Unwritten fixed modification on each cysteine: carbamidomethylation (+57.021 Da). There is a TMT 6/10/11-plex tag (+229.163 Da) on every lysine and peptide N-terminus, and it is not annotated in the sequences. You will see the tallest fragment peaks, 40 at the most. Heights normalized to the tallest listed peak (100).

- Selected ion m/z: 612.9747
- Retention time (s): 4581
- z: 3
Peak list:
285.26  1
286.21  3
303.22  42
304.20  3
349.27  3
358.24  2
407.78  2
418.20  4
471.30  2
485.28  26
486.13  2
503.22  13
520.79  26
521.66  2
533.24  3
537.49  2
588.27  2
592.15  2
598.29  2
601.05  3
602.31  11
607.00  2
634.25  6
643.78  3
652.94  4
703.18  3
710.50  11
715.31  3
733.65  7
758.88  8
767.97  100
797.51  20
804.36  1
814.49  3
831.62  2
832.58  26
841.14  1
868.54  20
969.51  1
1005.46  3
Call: GLMTTVHAYTN(+0.98)DQR - confident, 99%
Monoisotopic mass: 1835.9039 Da; Mass error: -0.9 ppm; Share of listed intensity explained: 86%; Source protein: Glyceraldehyde-3-phosphate dehydrogenase (GAPDH3, A0SNX1); Location: 188-201; Taxon: Paratrimastix pyriformis; Stretches of unproven order: G1-V6, Q13-R14
Ion assignments: 286.21: y2-NH3 | 303.22: y2 | 418.20: y3 | 485.28: b7++ | 503.22: y8++ or a3 | 520.79: b8++ | 533.24: y4 | 602.31: b9++ | 634.25: y5 | 652.94: b10++ | 710.50: b11++ or y12-H2O++ | 758.88: b12-H2O++ | 767.97: b12++ | 797.51: y6 | 814.49: b6-H2O | 832.58: b6 | 868.54: y7 | 969.51: b7 | 1005.46: y8

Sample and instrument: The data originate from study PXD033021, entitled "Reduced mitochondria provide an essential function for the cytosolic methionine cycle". The sample under study is from Paratrimastix pyriformis. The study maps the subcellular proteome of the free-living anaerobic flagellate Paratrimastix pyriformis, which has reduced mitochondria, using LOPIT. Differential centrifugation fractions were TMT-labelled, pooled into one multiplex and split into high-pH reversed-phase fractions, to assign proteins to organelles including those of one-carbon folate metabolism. The sample: material: cells; tmt channels: differential centrifugation subcellular fractions (LOPIT). Protease used: trypsin. Acquisition: CID on Orbitrap Fusion. Expect fragment mass errors of up to 0.5 m/z.